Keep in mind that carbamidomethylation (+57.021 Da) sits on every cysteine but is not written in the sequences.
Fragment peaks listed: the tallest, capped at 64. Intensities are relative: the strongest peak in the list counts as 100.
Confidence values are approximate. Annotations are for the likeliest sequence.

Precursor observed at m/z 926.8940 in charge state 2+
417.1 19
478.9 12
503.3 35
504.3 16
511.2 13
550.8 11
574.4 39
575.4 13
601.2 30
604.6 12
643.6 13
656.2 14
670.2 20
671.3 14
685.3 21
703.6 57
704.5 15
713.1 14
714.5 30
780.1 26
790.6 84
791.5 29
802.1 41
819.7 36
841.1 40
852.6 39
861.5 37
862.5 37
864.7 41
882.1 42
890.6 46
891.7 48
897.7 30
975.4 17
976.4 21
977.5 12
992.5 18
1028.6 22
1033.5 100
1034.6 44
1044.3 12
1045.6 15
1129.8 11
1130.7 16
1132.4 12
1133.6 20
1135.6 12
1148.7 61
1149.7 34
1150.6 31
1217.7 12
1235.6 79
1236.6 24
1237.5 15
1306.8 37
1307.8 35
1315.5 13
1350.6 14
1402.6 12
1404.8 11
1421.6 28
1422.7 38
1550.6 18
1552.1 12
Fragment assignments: [(503.3, "y4"), (574.4, "y5"), (703.6, "y6"), (790.6, "y7"), (861.5, "y8"), (976.4, "y9"), (1033.5, "y10"), (1148.7, "y11"), (1235.6, "y12"), (1306.8, "y13"), (1421.6, "y14"), (1550.6, "y15"), (819.7, "y16(2+)"), (992.5, "b10"), (1350.6, "b14"), (1130.7, "y11-H2O"), (1217.7, "y12-H2O"), (1404.8, "y14-NH3"), (601.2, "b6-NH3"), (975.4, "b10-NH3"), (1132.4, "b12-H2O"), (1133.6, "b12-NH3"), (504.3, "y4+i"), (575.4, "y5+i"), (704.5, "y6+i"), (791.5, "y7+i"), (977.5, "y9+i"), (1034.6, "y10+i"), (1149.7, "y11+i"), (1236.6, "y12+i"), (1307.8, "y13+i")]
Candidate peptides:
1. TNSEDASDGDASEASQLR 0.99
Modifications: none
Chemical formula: C70H113N23O36
Calculated monoisotopic mass: 1851.7719 Da
Error: +0.9 ppm
Explained intensity: 56%
Bond coverage: 13 of 17
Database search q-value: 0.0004

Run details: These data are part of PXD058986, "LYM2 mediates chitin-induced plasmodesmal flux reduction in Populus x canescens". The specimen is from Populus tremula x Populus alba. Sample conditions: strain: INRA 717-1B4; material: leaf; extract: chitin bead affinity pull-down, SDS-PAGE gel slice in-gel tryptic digest. The protease here was trypsin. These spectra were measured on LTQ Orbitrap Velos. The fragment scans are low resolution (about ±0.5 m/z).